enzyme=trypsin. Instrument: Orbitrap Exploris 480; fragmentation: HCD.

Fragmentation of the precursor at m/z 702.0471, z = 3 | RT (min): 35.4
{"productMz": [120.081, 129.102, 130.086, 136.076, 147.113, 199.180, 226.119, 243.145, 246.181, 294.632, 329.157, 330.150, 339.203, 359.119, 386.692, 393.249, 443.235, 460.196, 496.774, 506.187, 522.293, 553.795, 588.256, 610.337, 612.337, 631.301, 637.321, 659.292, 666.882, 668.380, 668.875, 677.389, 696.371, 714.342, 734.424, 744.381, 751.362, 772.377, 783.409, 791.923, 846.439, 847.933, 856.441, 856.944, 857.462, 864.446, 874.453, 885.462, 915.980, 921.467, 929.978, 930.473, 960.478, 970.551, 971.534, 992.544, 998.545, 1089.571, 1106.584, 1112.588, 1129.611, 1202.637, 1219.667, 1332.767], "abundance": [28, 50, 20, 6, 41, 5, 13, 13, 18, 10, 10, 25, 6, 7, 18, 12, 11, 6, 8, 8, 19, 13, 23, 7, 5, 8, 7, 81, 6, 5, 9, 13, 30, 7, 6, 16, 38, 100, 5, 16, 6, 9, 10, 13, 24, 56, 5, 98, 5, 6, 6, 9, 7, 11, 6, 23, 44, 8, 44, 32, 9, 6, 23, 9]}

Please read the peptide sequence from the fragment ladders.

The precursor's neutral mass is 2103.119 Da, given m/z 702.0471 and charge 3+.

Series: y; read from: C-terminus; start: water plus a proton (19.018):
y1 147.113: +128.095 = K
y2 246.181: +99.068 = V
y3 393.249: +147.068 = F
y4 522.293: +129.044 = E
y5 637.321: +115.028 = D
y6 751.362: +114.041 = N
y7 864.446: +113.084 = L/I
y8 992.544: +128.098 = K
y9 1106.584: +114.040 = N
y10 1219.667: +113.083 = L/I
Subtract the last y ion from the whole peptide (MH+): 884.46 = an open gap

b-ion ladder, read starting at the N-terminus, from a single proton (1.007):
b ion 329.157: +328.150 = an open gap
b ion 460.196: +131.039 = M
b ion 588.256: +128.060 = Q
b ion 659.292: +71.036 = A
b ion 772.377: +113.085 = L/I
b ion 885.462: +113.085 = L/I
b ion 998.545: +113.083 = L/I
b ion 1112.588: +114.043 = N

Combined: <328.150>MQALLLNKLNDEFVK. These steps give only the mass of each gap. L = Leu or Ile.

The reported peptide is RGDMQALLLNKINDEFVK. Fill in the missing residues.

328.150 = RGD (calculated 328.150)
Total: 2103.115 Da calculated, 2103.119 Da from the precursor.

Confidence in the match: 99%
Assigned peaks: 120.08 (immonium F); 129.10 (y1-H2O); 130.09 (y1-NH3); 147.11 (y1); 243.15 (int NK); 246.18 (y2); 294.63 (b5++); 329.16 (b3); 330.15 (b6++); 359.12 (int NDE); 386.69 (b7++); 393.25 (y3); 443.24 (b8++); 460.20 (b4); 496.77 (y8++); 506.19 (int NDEF); 522.29 (y4); 553.80 (y9++); 588.26 (b5); 610.34 (y10++); 612.34 (b11-NH3++); 631.30 (a6); 637.32 (y5); 659.29 (b6); 666.88 (y11++); 668.38 (b12-H2O++); 668.88 (b12-NH3++); 677.39 (b12++); 696.37 (precursor-NH3+++); 744.38 (a7); 751.36 (y6); 772.38 (b7); 783.41 (b14-NH3++); 791.92 (b14++); 846.44 (y7-H2O); 847.93 (b15-NH3++); 856.44 (b15++); 856.94 (b15++ iso1); 857.46 (a8); 864.45 (y7); 885.46 (b8); 921.47 (b16-NH3++); 929.98 (b16++); 930.47 (b16++ iso1); 970.55 (a9); 992.54 (y8); 998.55 (b9); 1106.58 (y9); 1112.59 (b10); 1202.64 (y10-NH3); 1219.67 (y10)